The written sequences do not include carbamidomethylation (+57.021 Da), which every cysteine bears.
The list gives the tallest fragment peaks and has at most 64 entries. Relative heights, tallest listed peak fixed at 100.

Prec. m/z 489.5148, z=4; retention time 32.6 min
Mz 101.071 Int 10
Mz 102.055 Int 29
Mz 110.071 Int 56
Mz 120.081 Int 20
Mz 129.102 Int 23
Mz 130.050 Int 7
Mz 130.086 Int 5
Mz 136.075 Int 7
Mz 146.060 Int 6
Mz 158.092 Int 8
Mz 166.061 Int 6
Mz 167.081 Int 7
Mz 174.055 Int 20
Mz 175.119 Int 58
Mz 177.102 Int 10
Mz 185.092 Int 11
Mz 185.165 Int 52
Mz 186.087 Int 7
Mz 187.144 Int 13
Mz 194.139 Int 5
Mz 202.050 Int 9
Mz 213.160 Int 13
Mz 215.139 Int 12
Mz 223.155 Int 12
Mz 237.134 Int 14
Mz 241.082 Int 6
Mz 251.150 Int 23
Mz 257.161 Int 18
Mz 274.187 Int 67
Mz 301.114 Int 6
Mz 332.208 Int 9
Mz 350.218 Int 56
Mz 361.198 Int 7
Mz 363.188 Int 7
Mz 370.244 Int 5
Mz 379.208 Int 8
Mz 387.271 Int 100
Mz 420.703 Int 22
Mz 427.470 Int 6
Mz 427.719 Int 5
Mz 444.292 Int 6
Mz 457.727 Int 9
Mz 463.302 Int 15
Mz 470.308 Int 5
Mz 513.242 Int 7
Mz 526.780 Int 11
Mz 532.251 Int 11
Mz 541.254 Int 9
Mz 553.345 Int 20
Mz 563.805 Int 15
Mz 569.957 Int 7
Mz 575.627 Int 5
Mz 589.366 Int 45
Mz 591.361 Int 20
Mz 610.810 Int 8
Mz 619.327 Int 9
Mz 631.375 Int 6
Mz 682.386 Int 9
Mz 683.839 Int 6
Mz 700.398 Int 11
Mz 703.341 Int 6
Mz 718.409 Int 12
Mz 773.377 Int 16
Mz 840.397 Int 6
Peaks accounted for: imm(Q) at 101.07, imm(E) at 102.06, imm(H) at 110.07, y1-NH3+ at 158.09, y1+ at 175.12, a2+ at 185.17, int GQ at 186.09, int TL-CO at 187.14, y3++ at 194.14, b2+ at 213.16, int TL at 215.14, int HL-CO at 223.16, int VH at 237.13, int HL at 251.15, y2-NH3+ at 257.16, y2+ at 274.19, int DGQ at 301.11, b3-H2O+ at 332.21, b3+ at 350.22, y3-NH3+ at 370.24, int HLQ at 379.21, y3+ at 387.27, b4+ at 463.30, y4-H2O+ at 470.31, b8++ at 526.78, y5+ at 589.37, b5+ at 591.36, b10-NH3++ at 610.81, b11++ at 683.84, y6-H2O+ at 700.40, y6+ at 718.41
Likeliest peptide: LVHLQKW(diox)DGQETTLVR, probability 85%
PTMs: dioxidation on W7
Elemental formula: C86H139N25O27
Calculated mass: 1954.0272 Da
Mass error: +1.5 ppm
Intensity explained: 69%
Bond coverage: 10 of 15
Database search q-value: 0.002
Protein: Fatty acid-binding protein, heart (FABP3, P05413)
Residues: 92-107
Protein's organism: Homo sapiens
Precursor neutral mass: 1954.030 Da

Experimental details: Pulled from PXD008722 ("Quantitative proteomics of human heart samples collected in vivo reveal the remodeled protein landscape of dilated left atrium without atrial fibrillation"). The sample comes from Homo sapiens. Sample details: material: right atrium biopsy; clinical group: mitral valve regurgitation; fraction: 5. The proteins were cleaved with trypsin. For these measurements the instrument was Q Exactive and fragmentation was done by HCD.